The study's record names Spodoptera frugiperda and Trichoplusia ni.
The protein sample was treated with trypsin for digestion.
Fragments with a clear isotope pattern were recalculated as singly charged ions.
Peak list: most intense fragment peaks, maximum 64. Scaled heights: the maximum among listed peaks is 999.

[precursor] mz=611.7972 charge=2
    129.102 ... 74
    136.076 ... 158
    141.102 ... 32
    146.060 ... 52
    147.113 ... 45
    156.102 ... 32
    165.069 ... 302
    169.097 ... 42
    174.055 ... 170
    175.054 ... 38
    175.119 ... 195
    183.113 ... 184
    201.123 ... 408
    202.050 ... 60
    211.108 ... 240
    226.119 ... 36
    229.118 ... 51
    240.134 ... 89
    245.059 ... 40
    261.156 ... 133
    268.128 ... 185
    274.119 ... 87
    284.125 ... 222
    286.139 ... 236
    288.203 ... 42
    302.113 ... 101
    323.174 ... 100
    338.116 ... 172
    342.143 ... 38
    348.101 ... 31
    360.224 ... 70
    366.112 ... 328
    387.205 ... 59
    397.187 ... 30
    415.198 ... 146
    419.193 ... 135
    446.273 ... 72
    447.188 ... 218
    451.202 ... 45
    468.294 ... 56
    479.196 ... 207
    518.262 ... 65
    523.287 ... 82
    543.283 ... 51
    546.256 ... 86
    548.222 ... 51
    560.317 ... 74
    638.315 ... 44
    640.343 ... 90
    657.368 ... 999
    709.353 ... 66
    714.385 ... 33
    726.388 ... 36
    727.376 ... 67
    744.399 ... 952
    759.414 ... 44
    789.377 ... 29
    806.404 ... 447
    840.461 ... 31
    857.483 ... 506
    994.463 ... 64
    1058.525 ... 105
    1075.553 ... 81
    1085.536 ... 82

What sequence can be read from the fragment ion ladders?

For the precursor at m/z 611.7972 in charge state 2+, the neutral mass is 1221.580 Da.

The y series is read from the C-terminus and starts from water plus a proton (19.018):
y1 175.119: +156.101 = R
y2 288.203: +113.084 = L/I
y4 446.273: +158.070 = a mass that would fit A + S, or G + T
y5 560.317: +114.044 = N
y6 657.368: +97.051 = P
y7 744.399: +87.031 = S
y8 857.483: +113.084 = L/I
y? 1075.553: +218.070 = a mass that would fit A + M(+15.99), or M + S
From the last y ion to the whole peptide (MH+): 147.03 = M(+15.99)

b series from the N-terminal end, starting value H+ (1.007):
b? 366.112: +365.105 = an open gap
b? 479.196: +113.084 = L/I

Partial sequence: M(+15.99)[218.070 Da]LSPN[158.070 Da]LR. Leu and Ile weigh the same, so both are written L.

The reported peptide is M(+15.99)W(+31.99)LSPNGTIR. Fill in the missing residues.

218.070 = W(+31.99) (calculated 218.069)
158.070 = GT (calculated 158.069)
Its calculated mass is 1221.581 Da, and the precursor gives 1221.580.

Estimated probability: 0.90
Fragment matches:
m/z 175.119: y(1)
m/z 288.203: y(2)
m/z 446.273: y(4)
m/z 560.317: y(5)
m/z 657.368: y(6)
m/z 744.399: y(7)
m/z 857.483: y(8)
m/z 1075.553: y(9)
m/z 366.112: b(2)
m/z 479.196: b(3)
m/z 543.283: y(5)-17
m/z 640.343: y(6)-17
m/z 726.388: y(7)-18
m/z 727.376: y(7)-17
m/z 840.461: y(8)-17
m/z 1058.525: y(9)-17
m/z 302.113: b(2)-64
m/z 348.101: b(2)-18
m/z 415.198: b(3)-64
m/z 548.222: b(4)-18
m/z 338.116: a(2)
m/z 451.202: a(3)
m/z 183.113: internal-LS-18
m/z 201.123: internal-LS
m/z 419.193: internal-W(+31.99)LS